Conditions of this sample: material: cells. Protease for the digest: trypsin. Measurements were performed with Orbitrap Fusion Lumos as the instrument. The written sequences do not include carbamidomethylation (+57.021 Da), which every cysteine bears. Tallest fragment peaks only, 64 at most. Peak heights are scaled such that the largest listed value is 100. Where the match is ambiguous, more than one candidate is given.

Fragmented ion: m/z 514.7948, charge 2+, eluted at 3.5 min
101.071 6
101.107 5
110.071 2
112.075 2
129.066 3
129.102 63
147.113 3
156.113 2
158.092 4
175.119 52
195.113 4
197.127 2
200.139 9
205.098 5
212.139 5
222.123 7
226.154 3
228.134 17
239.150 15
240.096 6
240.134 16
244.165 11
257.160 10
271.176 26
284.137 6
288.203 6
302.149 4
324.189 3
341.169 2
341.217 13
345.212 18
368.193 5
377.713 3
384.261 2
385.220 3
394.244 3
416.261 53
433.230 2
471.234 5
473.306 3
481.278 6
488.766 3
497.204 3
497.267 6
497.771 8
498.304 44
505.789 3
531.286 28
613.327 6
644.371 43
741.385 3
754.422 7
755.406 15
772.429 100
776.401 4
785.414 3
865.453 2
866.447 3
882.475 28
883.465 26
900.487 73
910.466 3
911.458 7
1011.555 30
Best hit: KQQLDGALR [almost certain, 99%]
Mods: none
Calculated mass: 1027.5774 Da
Matched intensity: 68%
Bonds covered: 7 of 8
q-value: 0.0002
Neutral mass: 1027.575 Da
Ions assigned:
| m/z | ion |
|---|---|
| 772.429 | y7+ |
| 900.487 | y8+ |
| 416.261 | y4+ |
| 175.119 | y1+ |
| 498.304 | b4+ |
| 644.371 | y6+ |
| 882.475 | y8-H2O+ |
| 531.286 | y5+ |
| 271.176 | y2-NH3+ |
| 883.465 | y8-NH3+ |
| 240.134 | b2-NH3+ |
| 755.406 | y7-NH3+ |
| 239.150 | b2-H2O+ |
| 257.160 | b2+ |
| 754.422 | y7-H2O+ |
| 288.203 | y2+ |
| 481.278 | b4-NH3+ |
| 101.071 | Imm-Q |
| 613.327 | b5+ |
| 101.107 | a1+ |
| 368.193 | b3-NH3+ |
| 158.092 | y1-NH3+ |
| 129.066 | internal-GA |
| 741.385 | b7+ |
| 385.220 | b3+ |
| 377.713 | y7-H2O++ |
| 505.789 | prec-H2O++ |